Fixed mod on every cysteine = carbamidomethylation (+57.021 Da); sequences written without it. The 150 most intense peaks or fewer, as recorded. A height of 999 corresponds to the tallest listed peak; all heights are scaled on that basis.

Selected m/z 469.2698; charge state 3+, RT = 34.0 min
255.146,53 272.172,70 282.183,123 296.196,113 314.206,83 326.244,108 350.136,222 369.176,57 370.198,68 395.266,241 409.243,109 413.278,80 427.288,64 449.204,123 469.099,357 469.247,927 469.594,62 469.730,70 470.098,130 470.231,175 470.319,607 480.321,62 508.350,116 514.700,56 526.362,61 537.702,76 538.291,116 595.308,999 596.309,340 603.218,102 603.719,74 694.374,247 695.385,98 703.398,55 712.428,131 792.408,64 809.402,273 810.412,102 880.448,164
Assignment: LLVSIADVGEYVK
Posterior probability: 0.99
Calculated mass: 1404.7864 Da
Mass error: +0.8 ppm
Bonds covered: 8 of 12
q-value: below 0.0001
Order not fixed by the main ion series: L1-V3, Y11-K13
Fragment annotation:
  595.308 y5
  596.309 y5 13C
  809.402 y7
  694.374 y6
  395.266 b4-H2O
  350.136 GEY internal
  880.448 y8
  712.428 b7
  449.204 VGEY internal
  538.291 y4
  508.350 b5-H2O
  409.243 y3
  326.244 b3
  810.412 y7 13C
  413.278 b4
  526.362 b5
  703.398 precursor++

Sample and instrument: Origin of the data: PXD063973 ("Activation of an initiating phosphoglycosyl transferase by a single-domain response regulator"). The sample analysed here came from Myxococcus xanthus DK 1622. Experimental condition: strain: DK1622 background; material: cells. Digestion was done with trypsin. Fragmentation was carried out by HCD, with Orbitrap Exploris 480 as the instrument.